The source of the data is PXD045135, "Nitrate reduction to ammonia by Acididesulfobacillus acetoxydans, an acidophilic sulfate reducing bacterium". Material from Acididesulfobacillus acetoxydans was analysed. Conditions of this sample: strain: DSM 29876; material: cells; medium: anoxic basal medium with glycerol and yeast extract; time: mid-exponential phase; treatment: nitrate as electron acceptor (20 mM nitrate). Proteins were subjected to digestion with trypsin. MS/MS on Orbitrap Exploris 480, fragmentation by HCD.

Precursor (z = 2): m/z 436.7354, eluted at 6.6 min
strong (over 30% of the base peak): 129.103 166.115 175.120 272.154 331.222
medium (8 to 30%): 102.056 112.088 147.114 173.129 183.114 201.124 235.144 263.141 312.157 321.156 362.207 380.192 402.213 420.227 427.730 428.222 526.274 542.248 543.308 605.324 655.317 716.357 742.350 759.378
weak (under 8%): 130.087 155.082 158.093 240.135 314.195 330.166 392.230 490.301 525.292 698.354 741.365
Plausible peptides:
1. LSEPDRR 99%
Modified residues: none
Elemental formula: C35H61N13O13
Precursor error: +5.8 ppm
Intensity explained: 66%
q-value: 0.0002
Organism: Acididesulfobacillus acetoxydans
Stretches of unproven order: P4-D5
Assignments:
| m/z | ion |
|---|---|
| 102.056 | imm E |
| 112.088 | imm R-NH3 |
| 158.093 | y1-NH3+ |
| 173.129 | a2+ |
| 175.120 | y1+ |
| 183.114 | b2-H2O+ |
| 201.124 | b2+ |
| 272.154 | y4++ |
| 312.157 | b3-H2O+ |
| 314.195 | y2-NH3+ |
| 330.166 | b3+ |
| 331.222 | y2+ |
| 380.192 | y6++ |
| 427.730 | prec-H2O++ |
| 428.222 | prec-NH3++ |
| 525.292 | y4-H2O+ |
| 526.274 | y4-NH3+ |
| 542.248 | b5+ |
| 543.308 | y4+ |
| 655.317 | y5-NH3+ |
| 698.354 | b6+ |
| 741.365 | y6-H2O+ |
| 742.350 | y6-NH3+ |
| 759.378 | y6+ |